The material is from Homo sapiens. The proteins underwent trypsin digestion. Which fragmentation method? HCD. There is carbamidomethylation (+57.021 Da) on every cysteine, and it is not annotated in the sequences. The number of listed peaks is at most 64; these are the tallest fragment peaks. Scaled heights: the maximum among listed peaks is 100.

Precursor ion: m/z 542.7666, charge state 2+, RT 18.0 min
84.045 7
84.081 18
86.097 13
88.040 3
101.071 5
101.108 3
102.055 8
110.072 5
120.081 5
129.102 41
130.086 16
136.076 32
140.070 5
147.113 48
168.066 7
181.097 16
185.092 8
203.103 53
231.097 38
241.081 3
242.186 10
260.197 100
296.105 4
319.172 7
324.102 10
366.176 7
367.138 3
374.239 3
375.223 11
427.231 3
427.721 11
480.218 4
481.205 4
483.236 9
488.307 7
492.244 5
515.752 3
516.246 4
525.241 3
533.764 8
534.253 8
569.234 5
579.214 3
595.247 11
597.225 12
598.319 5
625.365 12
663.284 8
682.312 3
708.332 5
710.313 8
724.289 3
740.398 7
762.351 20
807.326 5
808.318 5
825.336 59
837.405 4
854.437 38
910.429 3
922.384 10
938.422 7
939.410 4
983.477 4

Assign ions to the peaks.
147.11: y1 +K, 260.20: y2 +L, 375.22: y3 +N[+0.9840], 488.31: y4 +I, 625.37: y5 +H, 740.40: y6 +D, 854.44: y7 +N, 427.72: y7(2+), 983.48: y8 +E, 492.24: y8(2+), 231.10: b2 +TE, 597.23: b5 +NDH, 710.31: b6 +I, 825.34: b7 +N[+0.9840], 938.42: b8 +L, 129.10: y1-H2O, 130.09: y1-NH3, 242.19: y2-H2O, 837.41: y7-NH3, 483.24: y8-H2O(2+), 579.21: b5-H2O, 807.33: b7-H2O, 808.32: b7-NH3, 203.10: a2, 569.23: a5, 682.31: a6, 910.43: a8, 533.76: precursor-H2O(2+), 534.25: precursor-NH3(2+), 366.18: int. DHI, 367.14: int. NDH, 480.22: int. NDHI, 481.21: int. DHIN[+0.9840], 84.05: E-H2O immonium, 84.08: K-NH3 immonium, 86.10: L/I immonium, 88.04: D immonium, 101.11: K immonium, 102.06: E immonium, 110.07: H immonium

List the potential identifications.
TENDHIN[+0.9840]LK (high)

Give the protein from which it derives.
Small ubiquitin-related modifier 3 (SUMO3, P55854), residues 12 to 20.

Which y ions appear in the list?
y1, y2, y3, y4, y5, y6, y7 and y8.

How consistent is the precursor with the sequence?
Referenced to the computed m/z of 542.7671, the error is -0.9 ppm.